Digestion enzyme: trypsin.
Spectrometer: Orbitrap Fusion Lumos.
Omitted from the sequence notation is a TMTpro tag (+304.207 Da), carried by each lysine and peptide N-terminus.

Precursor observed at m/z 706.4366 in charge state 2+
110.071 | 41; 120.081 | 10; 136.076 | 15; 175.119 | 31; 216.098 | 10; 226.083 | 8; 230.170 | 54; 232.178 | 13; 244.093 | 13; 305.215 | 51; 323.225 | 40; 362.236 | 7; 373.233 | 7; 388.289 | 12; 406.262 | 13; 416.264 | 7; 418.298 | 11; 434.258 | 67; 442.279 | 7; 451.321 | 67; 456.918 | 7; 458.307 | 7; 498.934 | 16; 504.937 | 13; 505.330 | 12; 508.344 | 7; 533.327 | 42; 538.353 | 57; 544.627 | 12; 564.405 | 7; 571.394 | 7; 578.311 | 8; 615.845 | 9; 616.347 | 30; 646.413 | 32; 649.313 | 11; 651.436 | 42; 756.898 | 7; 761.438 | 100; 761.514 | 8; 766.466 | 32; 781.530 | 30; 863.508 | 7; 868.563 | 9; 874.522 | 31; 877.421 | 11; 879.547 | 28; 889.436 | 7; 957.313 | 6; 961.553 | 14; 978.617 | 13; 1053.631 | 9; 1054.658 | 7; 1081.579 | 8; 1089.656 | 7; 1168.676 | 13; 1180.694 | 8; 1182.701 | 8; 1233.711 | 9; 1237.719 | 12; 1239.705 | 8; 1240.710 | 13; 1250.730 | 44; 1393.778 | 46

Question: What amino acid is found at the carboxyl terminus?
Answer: Residue: lysine (K).

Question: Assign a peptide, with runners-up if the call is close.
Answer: EVLDISK - near certain

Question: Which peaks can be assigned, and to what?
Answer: b4 761.438, y1 451.321, b1 434.258, y2 538.353, whole tag 305.215, y3 651.436, b2 533.327, y4 766.466, b3 646.413, b5 874.522, y5 879.547, b6 961.553, a1 406.262, y6 978.617, a2 505.330

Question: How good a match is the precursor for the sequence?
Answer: The error is +0.5 ppm, given a calculated m/z of 706.4362.

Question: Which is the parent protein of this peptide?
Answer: Signal transducer and activator of transcription 2 (Stat2, Q9WVL2), residues 211 to 217.

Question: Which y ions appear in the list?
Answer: y1, y2, y3, y4, y5 and y6.